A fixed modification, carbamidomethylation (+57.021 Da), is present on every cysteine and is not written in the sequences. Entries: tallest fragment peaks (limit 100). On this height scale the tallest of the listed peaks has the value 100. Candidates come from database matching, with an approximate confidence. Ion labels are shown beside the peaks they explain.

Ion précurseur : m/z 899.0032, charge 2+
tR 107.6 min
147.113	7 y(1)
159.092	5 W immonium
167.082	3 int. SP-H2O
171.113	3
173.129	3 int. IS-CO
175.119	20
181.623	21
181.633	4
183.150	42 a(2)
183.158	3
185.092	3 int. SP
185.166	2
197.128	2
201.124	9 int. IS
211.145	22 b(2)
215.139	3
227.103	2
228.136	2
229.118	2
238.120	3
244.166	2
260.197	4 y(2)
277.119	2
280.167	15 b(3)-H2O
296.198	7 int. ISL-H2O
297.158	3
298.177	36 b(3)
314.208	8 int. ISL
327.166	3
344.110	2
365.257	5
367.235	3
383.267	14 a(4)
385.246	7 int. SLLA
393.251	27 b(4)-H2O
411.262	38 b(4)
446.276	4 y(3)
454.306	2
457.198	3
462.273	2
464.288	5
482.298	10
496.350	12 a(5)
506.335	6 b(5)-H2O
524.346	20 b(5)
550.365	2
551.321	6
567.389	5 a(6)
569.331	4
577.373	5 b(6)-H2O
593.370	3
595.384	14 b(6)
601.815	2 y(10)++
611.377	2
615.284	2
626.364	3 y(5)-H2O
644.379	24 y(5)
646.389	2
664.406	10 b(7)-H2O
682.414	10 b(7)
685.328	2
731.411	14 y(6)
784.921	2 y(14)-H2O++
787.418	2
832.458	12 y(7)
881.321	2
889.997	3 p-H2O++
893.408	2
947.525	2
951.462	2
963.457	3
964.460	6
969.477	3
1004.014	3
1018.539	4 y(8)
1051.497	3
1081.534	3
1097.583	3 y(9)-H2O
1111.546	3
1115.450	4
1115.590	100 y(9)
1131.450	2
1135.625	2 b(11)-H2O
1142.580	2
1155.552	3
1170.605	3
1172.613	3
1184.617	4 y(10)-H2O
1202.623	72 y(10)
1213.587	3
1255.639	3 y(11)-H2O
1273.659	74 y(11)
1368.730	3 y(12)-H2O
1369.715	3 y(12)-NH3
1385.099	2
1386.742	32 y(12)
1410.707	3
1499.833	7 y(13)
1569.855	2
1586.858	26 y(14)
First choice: PISLLASPWTSPTWLK (99%)
Elemental formula: C87H133N19O22
Mass error: +2.6 ppm
Explained intensity: 79%
Backbone bonds with an ion: 13 of 15
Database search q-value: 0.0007
Protein: Glucosylceramidase (Gba, G3HC47)
Protein's organism: Cricetulus griseus
Stretches of unproven order: P1-I2, P12-T13

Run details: organism=Cricetulus griseus. Conditions of this sample: strain: CHO-K1GS (non-antibody producing); material: cell pellet; medium: CD FortiCHO with 4 mM L-glutamine; treatment: cycloheximide before harvest; dose: 100 µg/ml for 5 min; time: 96 h (exponential phase). Protease: trypsin. Note that the data were acquired on Orbitrap Eclipse with HCD fragmentation.